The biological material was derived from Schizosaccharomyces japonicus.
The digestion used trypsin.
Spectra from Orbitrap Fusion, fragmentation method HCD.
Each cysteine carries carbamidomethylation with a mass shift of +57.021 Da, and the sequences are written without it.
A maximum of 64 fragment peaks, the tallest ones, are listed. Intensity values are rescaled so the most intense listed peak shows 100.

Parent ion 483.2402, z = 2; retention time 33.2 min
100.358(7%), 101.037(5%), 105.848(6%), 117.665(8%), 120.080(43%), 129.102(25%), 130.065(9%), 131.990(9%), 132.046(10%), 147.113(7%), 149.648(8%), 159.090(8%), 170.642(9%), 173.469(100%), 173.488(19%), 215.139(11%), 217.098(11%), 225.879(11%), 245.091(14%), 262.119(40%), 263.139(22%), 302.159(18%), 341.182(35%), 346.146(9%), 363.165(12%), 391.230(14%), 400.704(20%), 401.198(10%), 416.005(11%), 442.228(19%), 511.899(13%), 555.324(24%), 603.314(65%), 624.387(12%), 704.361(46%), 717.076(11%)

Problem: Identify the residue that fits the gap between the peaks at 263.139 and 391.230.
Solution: They sit 128.091 apart, and that matches lysine (K) (residue mass 128.095).

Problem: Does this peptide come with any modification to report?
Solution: The answer is no.

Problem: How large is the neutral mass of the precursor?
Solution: 964.466 Da, found by subtracting 1.00728 from the m/z and multiplying the difference by 2.

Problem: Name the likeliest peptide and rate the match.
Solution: FNTPDKPF (95%)

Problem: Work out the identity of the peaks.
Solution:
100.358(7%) ?, 101.037(5%) ?, 105.848(6%) ?, 117.665(8%) ?, 120.080(43%) imm(F), 129.102(25%) ?, 130.065(9%) ?, 131.990(9%) ?, 132.046(10%) ?, 147.113(7%) ?, 149.648(8%) ?, 159.090(8%) ?, 170.642(9%) ?, 173.469(100%) ?, 173.488(19%) ?, 215.139(11%) ?, 217.098(11%) ?, 225.879(11%) ?, 245.091(14%) b2-17, 262.119(40%) b2, 263.139(22%) y2, 302.159(18%) y5^2+, 341.182(35%) internal PDK, 346.146(9%) ?, 363.165(12%) b3, 391.230(14%) y3, 400.704(20%) b7^2+, 401.198(10%) y7-17^2+, 416.005(11%) ?, 442.228(19%) internal TPDK, 511.899(13%) ?, 555.324(24%) ?, 603.314(65%) y5, 624.387(12%) ?, 704.361(46%) y6, 717.076(11%) ?

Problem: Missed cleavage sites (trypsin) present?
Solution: None were missed.